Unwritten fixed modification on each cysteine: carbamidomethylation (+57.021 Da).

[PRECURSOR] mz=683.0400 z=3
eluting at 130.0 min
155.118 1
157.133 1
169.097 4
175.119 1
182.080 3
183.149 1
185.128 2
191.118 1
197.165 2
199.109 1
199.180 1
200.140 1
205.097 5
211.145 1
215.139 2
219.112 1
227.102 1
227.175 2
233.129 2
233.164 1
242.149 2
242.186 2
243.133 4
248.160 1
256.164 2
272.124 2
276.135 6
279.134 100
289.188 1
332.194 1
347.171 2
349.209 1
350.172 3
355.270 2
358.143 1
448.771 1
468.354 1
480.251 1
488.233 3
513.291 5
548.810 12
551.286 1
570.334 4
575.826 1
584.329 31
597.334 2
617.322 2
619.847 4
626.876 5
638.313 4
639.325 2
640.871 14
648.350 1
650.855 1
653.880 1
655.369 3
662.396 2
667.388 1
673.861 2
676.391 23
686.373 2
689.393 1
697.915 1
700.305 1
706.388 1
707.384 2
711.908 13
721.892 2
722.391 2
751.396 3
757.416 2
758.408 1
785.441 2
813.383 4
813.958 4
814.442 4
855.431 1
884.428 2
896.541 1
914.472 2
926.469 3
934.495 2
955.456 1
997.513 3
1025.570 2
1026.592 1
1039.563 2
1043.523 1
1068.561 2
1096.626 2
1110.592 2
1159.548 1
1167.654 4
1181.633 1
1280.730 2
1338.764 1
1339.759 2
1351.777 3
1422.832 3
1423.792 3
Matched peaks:
mz,ion
279.134,y2+
584.329,b11++
676.391,b13++
640.871,b12++
711.908,b14++
548.810,b10++
276.135,internal AFG
205.097,internal GF
513.291,b9++
1167.654,b11+
169.097,internal AP
813.958,b16++
350.172,y3+
1351.777,b13+
182.080,y1+
355.270,b3+
1280.730,b12+
256.164,internal AAL
185.128,internal AL
272.124,internal EAA
1096.626,b10+
242.186,b2+
785.441,b15++
347.171,internal AAFG
227.175,internal LI
1025.570,b9+
448.771,b8++
219.112,internal AF
468.354,b4+
199.180,internal LI-CO
157.133,internal AL-CO
667.388,b13-H2O++
191.118,internal AF-CO
896.541,b8+
Candidates:
1) KLILSGFHEAALAAFGAAPY (0.99)
Modifications: none
Calculated mass: 2046.0938 Da
Precursor mass error: +2.1 ppm
Explained intensity: 67%
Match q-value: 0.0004
Protein's organism: Cupriavidus metallidurans
Neutral mass: 2046.098 Da
Residues whose order the peaks leave open: K1-L2, S5-H8

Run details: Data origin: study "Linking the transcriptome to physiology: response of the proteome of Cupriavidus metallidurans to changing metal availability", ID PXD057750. The origin of the sample is Cupriavidus metallidurans CH34. Sample details: medium: Tris-buffered mineral salt medium with sodium gluconate. The protease here was trypsin. Acquisition details: instrument Orbitrap Exploris 480, fragmentation HCD.